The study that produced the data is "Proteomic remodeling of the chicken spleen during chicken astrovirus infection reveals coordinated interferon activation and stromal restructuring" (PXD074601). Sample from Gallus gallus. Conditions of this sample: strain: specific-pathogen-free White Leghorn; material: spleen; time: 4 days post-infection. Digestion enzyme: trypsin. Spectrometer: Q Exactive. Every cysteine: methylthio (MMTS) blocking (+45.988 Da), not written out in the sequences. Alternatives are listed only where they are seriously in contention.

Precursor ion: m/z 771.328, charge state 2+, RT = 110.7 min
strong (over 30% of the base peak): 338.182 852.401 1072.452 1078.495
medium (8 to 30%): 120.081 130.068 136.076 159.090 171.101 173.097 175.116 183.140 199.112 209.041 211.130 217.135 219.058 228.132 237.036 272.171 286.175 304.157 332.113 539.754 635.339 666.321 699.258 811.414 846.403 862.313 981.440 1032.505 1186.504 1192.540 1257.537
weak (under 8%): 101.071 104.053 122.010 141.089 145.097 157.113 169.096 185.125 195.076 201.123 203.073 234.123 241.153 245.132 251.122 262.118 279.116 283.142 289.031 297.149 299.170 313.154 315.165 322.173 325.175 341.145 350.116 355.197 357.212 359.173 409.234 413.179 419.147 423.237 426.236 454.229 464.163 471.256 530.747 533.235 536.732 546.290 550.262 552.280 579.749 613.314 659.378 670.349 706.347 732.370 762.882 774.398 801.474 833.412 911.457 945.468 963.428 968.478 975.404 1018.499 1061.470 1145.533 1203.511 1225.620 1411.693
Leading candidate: CSLNPEWNETFR
Estimated probability: 0.99
Mods: only the fixed ones
Molecular formula: C66H96N18O21S2
Monoisotopic mass: 1540.6439 Da
Explained intensity: 36%
Cleavages seen: 9 of 11
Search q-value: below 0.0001
Precursor neutral mass: 1540.641 Da
Stretches of unproven order: C1-S2, T10-F11
Assignments: 120.081 = immonium F; 122.010 = a1; 159.090 = immonium W; 175.116 = y1; 209.041 = a2; 237.036 = b2; 315.165 = int(SLN); 332.113 = b3-H2O; 341.145 = int(NPE); 350.116 = b3; 423.237 = y3; 454.229 = int(LNPE); 464.163 = b4; 530.747 = y8-H2O²⁺; 539.754 = y8²⁺; 552.280 = y4; 666.321 = y5; 852.401 = y6; 963.428 = y7-H2O; 981.440 = y7; 1061.470 = y8-NH3; 1078.495 = y8; 1192.540 = y9